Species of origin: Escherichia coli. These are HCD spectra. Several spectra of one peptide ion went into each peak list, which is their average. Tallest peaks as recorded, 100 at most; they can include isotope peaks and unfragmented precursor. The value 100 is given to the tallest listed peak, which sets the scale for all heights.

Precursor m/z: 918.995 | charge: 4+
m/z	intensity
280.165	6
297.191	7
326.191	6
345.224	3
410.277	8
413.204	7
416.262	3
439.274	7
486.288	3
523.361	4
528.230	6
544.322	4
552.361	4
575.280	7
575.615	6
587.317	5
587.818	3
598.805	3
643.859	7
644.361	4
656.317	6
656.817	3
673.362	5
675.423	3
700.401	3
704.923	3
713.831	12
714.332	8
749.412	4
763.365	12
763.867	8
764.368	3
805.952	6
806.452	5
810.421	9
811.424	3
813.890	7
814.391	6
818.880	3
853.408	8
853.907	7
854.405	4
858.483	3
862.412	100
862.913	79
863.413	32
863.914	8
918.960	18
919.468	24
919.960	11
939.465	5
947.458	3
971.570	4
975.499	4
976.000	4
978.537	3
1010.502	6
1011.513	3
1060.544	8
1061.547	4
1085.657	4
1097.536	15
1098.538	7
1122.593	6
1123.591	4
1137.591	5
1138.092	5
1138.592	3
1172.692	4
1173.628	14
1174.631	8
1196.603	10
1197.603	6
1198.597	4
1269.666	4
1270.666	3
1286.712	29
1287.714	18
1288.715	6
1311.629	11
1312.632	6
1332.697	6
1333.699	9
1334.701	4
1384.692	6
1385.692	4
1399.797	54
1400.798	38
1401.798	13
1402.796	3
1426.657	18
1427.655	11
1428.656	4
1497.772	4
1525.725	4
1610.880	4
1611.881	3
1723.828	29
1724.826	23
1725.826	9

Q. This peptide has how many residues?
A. The peptide is 34 residues long.

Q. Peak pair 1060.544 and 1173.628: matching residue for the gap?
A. Taking the difference yields 113.084, in agreement with leucine or isoleucine (L/I), residue mass 113.084.

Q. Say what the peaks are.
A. 345.224 [y3+ +LGR], 416.262 [y4+ +A], 544.322 [y5+ +Q], 673.362 [y6+ +E], 939.465 [y8+ +EH], 1010.502 [y9+ +A], 1097.536 [y10+ +S], 1196.603 [y11+ +V], 598.805 [y11++], 1311.629 [y12+ +D], 656.317 [y12++], 1426.657 [y13+ +N(deam)], 713.831 [y13++], 1525.725 [y14+ +V], 763.365 [y14++], 813.890 [y15++ +T], 1723.828 [y16+ +P], 862.412 [y16++], 575.280 [y16+++], 975.499 [y18++ +LI], 1137.591 [y21++ +PNI], 413.204 [b4+], 947.458 [b9+], 1060.544 [b10+ +I], 1173.628 [b11+ +L], 587.317 [b11++], 1286.712 [b12+ +I], 643.859 [b12++], 1399.797 [b13+ +I], 700.401 [b13++], 1610.880 [b15+ +PN], 805.952 [b15++], 853.408 [y16-H2O++], 919.468 [a9+], 528.230 [internal PTVN(deam)D], 675.423 [internal PTHILI], 575.615 [y16+++ 13C], 587.818 [b11++ 13C], 644.361 [b12++ 13C], 656.817 [y12++ 13C], 714.332 [y13++ 13C], 763.867 [y14++ 13C], 764.368 [y14++ 13C2], 806.452 [b15++ 13C], 814.391 [y15++ 13C], 853.907 [y16-H2O++ 13C], 854.405 [y16-H2O++ 13C2], 862.913 [y16++ 13C], 863.413 [y16++ 13C2], 863.914 [y16++ 13C3], 976.000 [y18++ 13C], 1011.513 [y9+ 13C], 1061.547 [b10+ 13C], 1098.538 [y10+ 13C], 1138.092 [y21++ 13C], 1138.592 [y21++ 13C2], 1174.631 [b11+ 13C], 1197.603 [y11+ 13C], 1198.597 [y11+ 13C2], 1287.714 [b12+ 13C], 1288.715 [b12+ 13C2], 1312.632 [y12+ 13C], 1400.798 [b13+ 13C], 1401.798 [b13+ 13C2], 1402.796 [b13+ 13C3], 1427.655 [y13+ 13C], 1428.656 [y13+ 13C2], 1611.881 [b15+ 13C], 1724.826 [y16+ 13C], 1725.826 [y16+ 13C2]

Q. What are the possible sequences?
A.
1. DISPQAPTHILIIPNILIPTVN(deam)DVSAEHEQALGR - 99%

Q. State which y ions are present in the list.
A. y3, y4, y5, y6, y8, y9, y10, y11, y12, y13, y14, y15, y16, y18 and y21.

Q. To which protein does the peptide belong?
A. Purine nucleoside phosphoramidase (hinT, P0ACE7), residues 31 to 64.

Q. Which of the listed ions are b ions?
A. b4, b9, b10, b11, b12, b13 and b15.

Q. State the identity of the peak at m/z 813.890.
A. m/z 813.890 is identified as y15++, representing the last 15 residues (TVNDVSAEHEQALGR), charge 2+.